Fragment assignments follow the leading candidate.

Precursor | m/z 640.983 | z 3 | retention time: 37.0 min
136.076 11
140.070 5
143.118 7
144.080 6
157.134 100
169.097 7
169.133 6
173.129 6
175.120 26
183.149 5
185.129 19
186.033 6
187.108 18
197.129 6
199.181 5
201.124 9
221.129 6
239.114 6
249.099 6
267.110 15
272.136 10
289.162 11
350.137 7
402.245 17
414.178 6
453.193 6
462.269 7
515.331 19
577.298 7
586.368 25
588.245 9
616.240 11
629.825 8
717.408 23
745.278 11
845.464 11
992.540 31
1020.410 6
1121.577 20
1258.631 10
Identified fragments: y1+ +R 175.120, y2+ +N 289.162, y3+ +I 402.245, y4+ +L 515.331, y5+ +A 586.368, y6+ +M 717.408, y7+ +Q 845.464, y8+ +F 992.540, y9+ +E 1121.577, y10+ +H 1258.631, y10++ 629.825, b2+ +AI 185.129, y2-NH3+ 272.136, a2+ 157.134, IS-CO internal 173.129, IS internal 201.124, EH-CO internal 239.114, EH-H2O internal 249.099, EH internal 267.110, SDF internal 350.137, FEH internal 414.178
Candidate: AISDFEHEFQMALINR
Certainty: confident
Alternative assignments: none
PTMs: none; Elemental formula: C85H129N23O26S; Theoretical neutral mass: 1919.9200 Da; Matched intensity: 73%; Species: Nitrospira moscoviensis; Observed mass: 1919.927 Da

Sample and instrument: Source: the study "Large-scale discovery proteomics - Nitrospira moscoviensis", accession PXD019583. Taxonomy: Nitrospira moscoviensis. Sample details: strain: M-1; genome: NZ_CP011801.1; material: cells; medium: NOB mineral salts medium with nitrite; setting: membrane bioreactor, steady state; extract: membrane protein fraction (DDM solubilised). The digestion used trypsin. Source instrument: Q Exactive.